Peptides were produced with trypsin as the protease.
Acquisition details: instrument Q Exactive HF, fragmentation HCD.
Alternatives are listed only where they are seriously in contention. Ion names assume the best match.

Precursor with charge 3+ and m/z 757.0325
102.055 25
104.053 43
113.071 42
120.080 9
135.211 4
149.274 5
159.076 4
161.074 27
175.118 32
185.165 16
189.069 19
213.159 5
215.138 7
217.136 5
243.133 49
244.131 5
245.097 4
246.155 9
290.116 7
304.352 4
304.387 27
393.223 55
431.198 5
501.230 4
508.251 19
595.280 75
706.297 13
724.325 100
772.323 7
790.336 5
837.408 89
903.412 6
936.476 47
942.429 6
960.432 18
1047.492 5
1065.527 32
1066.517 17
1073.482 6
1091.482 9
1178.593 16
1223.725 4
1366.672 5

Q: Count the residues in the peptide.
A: The peptide has 22 residues.

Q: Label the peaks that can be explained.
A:
mz,ion
102.055,imm E
104.053,imm M
120.080,imm F
159.076,TG internal
161.074,a2
175.118,y1
185.165,VI-CO internal
189.069,b2
213.159,VI internal
215.138,LE-CO internal
243.133,LE internal
244.131,SGV internal
246.155,y2
290.116,b3
393.223,y3
508.251,y4
595.280,y5
724.325,y6
772.323,b9-H2O
790.336,b9
837.408,y7
903.412,b10
936.476,y8
942.429,b11-H2O
960.432,b11
1065.527,y9
1073.482,b12-H2O
1091.482,b12
1178.593,y10
1366.672,y12

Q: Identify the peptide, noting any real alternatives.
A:
1) GMTGEASGVIGMLEVIESDFAR	secure

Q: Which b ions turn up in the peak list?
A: b2, b3, b9, b10, b11 and b12.

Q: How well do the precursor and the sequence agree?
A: Calculation gives m/z 757.0328, hence an error of -0.4 ppm.